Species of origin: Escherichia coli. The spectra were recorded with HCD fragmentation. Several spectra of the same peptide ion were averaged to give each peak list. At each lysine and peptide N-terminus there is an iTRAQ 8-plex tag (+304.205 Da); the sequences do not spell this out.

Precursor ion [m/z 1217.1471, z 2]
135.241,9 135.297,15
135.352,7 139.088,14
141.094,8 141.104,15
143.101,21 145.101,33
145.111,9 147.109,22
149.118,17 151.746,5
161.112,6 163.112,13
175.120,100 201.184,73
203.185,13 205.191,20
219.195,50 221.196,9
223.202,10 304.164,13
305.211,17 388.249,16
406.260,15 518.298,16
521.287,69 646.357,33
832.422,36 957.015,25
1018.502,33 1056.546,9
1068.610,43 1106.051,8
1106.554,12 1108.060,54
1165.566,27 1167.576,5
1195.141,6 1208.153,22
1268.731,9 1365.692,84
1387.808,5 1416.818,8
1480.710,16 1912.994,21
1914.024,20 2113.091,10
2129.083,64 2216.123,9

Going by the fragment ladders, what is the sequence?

Precursor neutral mass is 2432.280 Da (m/z 1217.1471, charge state 2+).

From a start of water plus a proton (19.018), the y ions read from the C-terminal end:
y1 175.120: +156.102 = R
y2 304.164: +129.044 = E
y4 518.298: +214.134 = possibly L/I + T (order not shown)
y5 646.357: +128.059 = Q
y? 832.422: +186.065 = possibly W, or A + D, or E + G (order not shown)
y? 1018.502: +186.080 = W
y? 1165.566: +147.064 = F
y? 1365.692: +200.126 = possibly L/I + S, or T + V (order not shown)
y? 1480.710: +115.018 = D
y? 1912.994: +432.284 = K(+304.21)
MH+ minus the last y ion: 520.29 = possibly C + L/I, or D + T, or E + S, after taking off the terminal +304.21 (order not shown)

b fragments, read from the N-terminus, starting with one proton (1.007):
b1 406.260: +405.253 = T with the terminal +304.21
b2 521.287: +115.027 = D
b4 1068.610: +547.323 = possibly D + K(+304.21) (order not shown)
b6 1268.731: +200.121 = possibly L/I + S, or T + V (order not shown)

Together the steps give TDKD{200.121}FW{186.065}Q{214.134}ER, with each open stretch written as its mass.

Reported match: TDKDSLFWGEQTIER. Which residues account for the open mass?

SL weighs 200.116, for the gap of 200.121.
GE weighs 186.064, for the gap of 186.065.
TI weighs 214.132, for the gap of 214.134.
Whole peptide: calculated 2432.280 Da, measured 2432.280.

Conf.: 0.99
Ion assignments: 175.120 is y1 | 1365.692 is y11 | 521.287 is b2 | 1068.610 is b4 | 832.422 is y7 | 646.357 is y5 | 1018.502 is y8 | 1165.566 is y9 | 957.015 is y13²⁺ | 1208.153 is precursor-H2O²⁺ | 1912.994 is y13 | 1914.024 is y13 iso1 | 305.211 is whole tag | 518.298 is y4 | 1480.710 is y12 | 406.260 is b1 | 304.164 is y2 | 2113.091 is b13-NH3 | 1268.731 is b6